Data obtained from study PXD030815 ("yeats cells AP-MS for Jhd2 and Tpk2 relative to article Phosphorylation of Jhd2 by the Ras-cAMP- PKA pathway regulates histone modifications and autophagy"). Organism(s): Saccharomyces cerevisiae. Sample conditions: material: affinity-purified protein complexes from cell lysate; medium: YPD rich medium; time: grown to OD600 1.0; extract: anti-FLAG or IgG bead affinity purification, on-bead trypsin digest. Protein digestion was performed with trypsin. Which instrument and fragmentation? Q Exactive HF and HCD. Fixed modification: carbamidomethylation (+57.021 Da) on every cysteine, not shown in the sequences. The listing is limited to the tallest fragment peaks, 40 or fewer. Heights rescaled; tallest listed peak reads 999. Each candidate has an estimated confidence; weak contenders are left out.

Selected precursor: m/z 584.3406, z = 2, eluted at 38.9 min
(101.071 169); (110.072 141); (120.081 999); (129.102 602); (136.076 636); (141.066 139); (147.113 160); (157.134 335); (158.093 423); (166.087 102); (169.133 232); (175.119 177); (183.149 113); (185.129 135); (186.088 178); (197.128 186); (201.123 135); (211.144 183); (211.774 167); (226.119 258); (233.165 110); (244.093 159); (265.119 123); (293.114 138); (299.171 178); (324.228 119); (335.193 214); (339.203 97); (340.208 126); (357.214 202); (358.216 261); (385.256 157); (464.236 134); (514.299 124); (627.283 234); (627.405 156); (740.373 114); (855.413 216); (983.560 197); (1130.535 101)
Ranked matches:
* AINELLEPIR	99%
Formula: C52H90N14O16; Explained intensity: 20%; From protein: Tyrosine--tRNA ligase, cytoplasmic (TYS1, P36421); Species: Saccharomyces cerevisiae; Observed mass: 1166.667 Da; Order taken from the database: A1-I2, E4-L6, P8-I9
Labelled peaks:
mz,ion
157.134,a2
158.093,y1-NH3
175.119,y1
185.129,b2
299.171,b3
385.256,y3
514.299,y4
983.560,y8